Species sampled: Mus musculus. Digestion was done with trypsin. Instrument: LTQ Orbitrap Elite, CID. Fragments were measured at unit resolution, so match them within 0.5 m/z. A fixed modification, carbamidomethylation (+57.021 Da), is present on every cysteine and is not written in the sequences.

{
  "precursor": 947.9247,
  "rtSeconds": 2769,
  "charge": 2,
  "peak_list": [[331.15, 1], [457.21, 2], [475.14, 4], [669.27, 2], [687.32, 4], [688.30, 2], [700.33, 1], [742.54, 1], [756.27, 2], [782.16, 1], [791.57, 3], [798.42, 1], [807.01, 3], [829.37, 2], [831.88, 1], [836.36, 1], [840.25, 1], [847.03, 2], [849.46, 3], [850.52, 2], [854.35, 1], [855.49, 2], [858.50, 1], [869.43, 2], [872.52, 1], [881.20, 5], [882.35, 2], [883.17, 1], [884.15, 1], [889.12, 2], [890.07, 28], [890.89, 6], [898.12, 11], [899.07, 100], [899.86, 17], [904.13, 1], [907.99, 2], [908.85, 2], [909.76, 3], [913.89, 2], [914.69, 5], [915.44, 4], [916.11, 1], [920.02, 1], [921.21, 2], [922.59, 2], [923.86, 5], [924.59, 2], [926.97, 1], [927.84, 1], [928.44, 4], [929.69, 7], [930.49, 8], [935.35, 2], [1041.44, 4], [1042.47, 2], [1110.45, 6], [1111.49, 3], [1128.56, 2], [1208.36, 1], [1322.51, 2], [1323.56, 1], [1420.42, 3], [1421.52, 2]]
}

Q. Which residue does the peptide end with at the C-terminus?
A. Residue: lysine (K).

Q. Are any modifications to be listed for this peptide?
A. Yes. To report: phosphorylation on S10.

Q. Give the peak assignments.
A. y5 475.14, y7 687.32, y14(2+) 791.57, b8 928.44, b9 1041.44, b12 1420.42, y5-H2O 457.21, y8-H3PO4 756.27, y9-H3PO4 869.43, y15-H3PO4(2+) 807.01, b10-H3PO4 1110.45, b12-H3PO4 1322.51, prec-H3PO4(2+) 899.07, y7 isotope 688.30, b9 isotope 1042.47, b10-H3PO4 isotope 1111.49, b12-H3PO4 isotope 1323.56, b12 isotope 1421.52

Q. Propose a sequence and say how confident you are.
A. {"SPERTEEVLS(ph)PDGSPSK": "95%", "SPERTEEVLSPDGS(ph)PSK": "5%"}
These differ only in where the modification sits.

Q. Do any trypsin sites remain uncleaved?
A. 1, namely after R4.

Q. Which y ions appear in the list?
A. y5, y7 and y14.